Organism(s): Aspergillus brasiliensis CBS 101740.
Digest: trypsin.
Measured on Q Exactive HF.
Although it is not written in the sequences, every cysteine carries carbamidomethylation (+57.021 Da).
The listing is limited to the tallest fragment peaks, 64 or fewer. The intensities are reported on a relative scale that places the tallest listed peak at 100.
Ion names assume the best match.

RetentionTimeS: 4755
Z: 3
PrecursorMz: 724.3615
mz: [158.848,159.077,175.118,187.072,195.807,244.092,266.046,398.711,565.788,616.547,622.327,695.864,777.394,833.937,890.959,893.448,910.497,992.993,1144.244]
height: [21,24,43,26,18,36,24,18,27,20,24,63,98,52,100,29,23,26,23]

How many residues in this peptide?
Number of residues: 19.

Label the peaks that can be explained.
175.118 -> y1, 565.788 -> y10^2+, 622.327 -> y11^2+, 695.864 -> y12^2+, 777.394 -> y13^2+, 833.937 -> y14^2+, 890.959 -> y15^2+, 992.993 -> y17^2+, 187.072 -> b2, 244.092 -> b3, 398.711 -> y7-NH3^2+, 893.448 -> y8-NH3, 159.077 -> a2

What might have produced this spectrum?
DAGFNLYFLGYPAANPERR
How sure: high, 99%

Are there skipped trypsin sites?
1, located after R18.

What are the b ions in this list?
b2 and b3.